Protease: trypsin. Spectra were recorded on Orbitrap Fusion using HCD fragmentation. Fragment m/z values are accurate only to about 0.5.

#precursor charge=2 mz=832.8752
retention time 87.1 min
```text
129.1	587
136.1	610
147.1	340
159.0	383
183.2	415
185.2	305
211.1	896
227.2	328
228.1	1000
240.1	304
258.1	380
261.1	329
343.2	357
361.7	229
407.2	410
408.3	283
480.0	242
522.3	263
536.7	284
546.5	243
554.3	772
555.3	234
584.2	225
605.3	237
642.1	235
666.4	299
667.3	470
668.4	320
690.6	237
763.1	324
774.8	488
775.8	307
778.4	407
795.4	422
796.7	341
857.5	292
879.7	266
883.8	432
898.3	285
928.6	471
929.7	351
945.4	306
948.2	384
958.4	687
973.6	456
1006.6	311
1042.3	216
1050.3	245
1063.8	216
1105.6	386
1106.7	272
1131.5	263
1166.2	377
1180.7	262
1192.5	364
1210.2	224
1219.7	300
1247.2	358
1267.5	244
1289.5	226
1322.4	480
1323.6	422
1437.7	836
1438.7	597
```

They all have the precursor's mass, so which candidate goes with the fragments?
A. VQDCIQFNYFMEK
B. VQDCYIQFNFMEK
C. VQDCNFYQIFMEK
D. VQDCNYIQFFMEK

Choose C, VQDCNFYQIFMEK.

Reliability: 0.99
Fragment assignments: 129.1 -> y1-H2O; 136.1 -> imm. Y; 147.1 -> y1; 211.1 -> b2-NH3; 228.1 -> b2; 343.2 -> b3; 407.2 -> y3; 480.0 -> y7++; 554.3 -> y4; 555.3 -> y4 M+1; 667.3 -> y5; 795.4 -> y6; 958.4 -> y7; 1105.6 -> y8; 1106.7 -> y8 M+1; 1219.7 -> y9; 1322.4 -> y10; 1437.7 -> y11; 1438.7 -> y11 M+1